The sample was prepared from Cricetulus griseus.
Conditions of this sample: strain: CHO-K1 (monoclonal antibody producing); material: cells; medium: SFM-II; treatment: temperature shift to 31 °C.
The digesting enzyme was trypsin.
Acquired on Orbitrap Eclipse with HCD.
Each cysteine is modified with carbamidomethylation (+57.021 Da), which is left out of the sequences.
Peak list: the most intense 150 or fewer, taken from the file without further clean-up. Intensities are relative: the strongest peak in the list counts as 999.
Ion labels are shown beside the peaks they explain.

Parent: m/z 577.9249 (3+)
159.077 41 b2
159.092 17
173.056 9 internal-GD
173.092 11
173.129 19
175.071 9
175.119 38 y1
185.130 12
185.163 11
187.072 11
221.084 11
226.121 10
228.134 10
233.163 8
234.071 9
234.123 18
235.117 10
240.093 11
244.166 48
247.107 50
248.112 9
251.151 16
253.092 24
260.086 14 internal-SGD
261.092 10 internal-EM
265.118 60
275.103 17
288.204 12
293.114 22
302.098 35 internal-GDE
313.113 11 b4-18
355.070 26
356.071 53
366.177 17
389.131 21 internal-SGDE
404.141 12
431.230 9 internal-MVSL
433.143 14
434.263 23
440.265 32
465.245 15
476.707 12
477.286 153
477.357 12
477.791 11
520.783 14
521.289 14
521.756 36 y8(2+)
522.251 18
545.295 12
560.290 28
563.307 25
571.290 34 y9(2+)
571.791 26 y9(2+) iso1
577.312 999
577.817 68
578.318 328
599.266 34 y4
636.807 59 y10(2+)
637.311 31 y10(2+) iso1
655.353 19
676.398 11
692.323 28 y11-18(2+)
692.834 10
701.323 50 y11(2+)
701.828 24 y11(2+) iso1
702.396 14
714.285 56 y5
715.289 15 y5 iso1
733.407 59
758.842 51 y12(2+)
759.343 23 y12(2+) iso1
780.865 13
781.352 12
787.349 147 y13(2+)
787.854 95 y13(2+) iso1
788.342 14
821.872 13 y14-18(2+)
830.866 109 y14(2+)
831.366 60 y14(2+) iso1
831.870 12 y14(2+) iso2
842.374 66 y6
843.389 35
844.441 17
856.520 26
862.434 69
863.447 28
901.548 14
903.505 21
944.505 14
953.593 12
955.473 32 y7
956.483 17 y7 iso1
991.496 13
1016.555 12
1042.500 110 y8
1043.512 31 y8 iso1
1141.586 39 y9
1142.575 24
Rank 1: ASGDEMVSLKDYCTR (confidence 99%)
Modifications: only the fixed ones | Error: -4.3 ppm | Explained intensity: 33% | Cleavages seen: 12 of 14 | Peptide ends: one end was not made by the enzyme | Order taken from the database: Y12-T14